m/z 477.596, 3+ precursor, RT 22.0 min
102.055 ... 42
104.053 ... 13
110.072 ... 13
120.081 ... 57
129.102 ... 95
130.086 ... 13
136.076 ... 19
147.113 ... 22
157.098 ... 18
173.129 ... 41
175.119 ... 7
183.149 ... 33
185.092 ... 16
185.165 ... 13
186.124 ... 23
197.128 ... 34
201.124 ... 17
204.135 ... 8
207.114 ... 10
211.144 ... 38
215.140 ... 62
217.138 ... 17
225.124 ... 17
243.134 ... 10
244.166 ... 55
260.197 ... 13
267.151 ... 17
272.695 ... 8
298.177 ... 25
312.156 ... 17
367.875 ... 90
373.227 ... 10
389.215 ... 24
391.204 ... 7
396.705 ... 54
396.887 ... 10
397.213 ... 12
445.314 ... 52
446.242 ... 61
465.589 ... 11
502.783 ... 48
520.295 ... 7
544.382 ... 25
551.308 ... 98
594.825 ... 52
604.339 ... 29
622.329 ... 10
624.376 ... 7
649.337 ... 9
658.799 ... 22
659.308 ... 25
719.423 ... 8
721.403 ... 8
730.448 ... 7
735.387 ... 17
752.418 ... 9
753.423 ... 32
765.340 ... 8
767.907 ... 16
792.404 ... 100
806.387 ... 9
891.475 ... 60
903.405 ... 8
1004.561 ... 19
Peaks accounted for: 147.113 y(1) +K; 204.135 y(2) +G; 389.215 y(4) +GQ; 604.339 y(6) +SK; 735.387 y(7) +M; 792.404 y(8) +G; 396.705 y(8)++; 891.475 y(9) +V; 446.242 y(9)++; 1004.561 y(10) +L; 502.783 y(10)++; 551.308 y(11)++ +P; 367.875 y(11)+++; 594.825 y(12)++ +S; 396.887 y(12)+++; 243.134 b(2) +EL; 129.102 y(1)-H2O; 130.086 y(1)-NH3; 186.124 y(2)-H2O; 225.124 b(2)-H2O; 312.156 b(3)-H2O; 102.055 a(1); 215.140 a(2); 157.098 internal VG; 173.129 internal LS-CO; 183.149 internal PL-CO; 185.092 internal SP; 201.124 internal LS; 211.144 internal PL; 298.177 internal LSP; 104.053 immonium M
Peptide: ELSPLVGMSKGQGK
Conf.: firm
PTMs: none | Calculated mass: 1429.7599 Da | Share of listed intensity explained: 67% | Backbone bonds with an ion: 10 of 13

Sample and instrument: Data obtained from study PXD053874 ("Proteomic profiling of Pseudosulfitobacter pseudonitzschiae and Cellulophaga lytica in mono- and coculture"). Organisms in this study: Cellulophaga lytica and Pseudosulfitobacter pseudonitzschiae. Sample conditions: material: cells from agar colonies; medium: RMAR agar (1.2% agar). The protease here was trypsin. Fragment spectra were generated by HCD and measured on Orbitrap Exploris 480.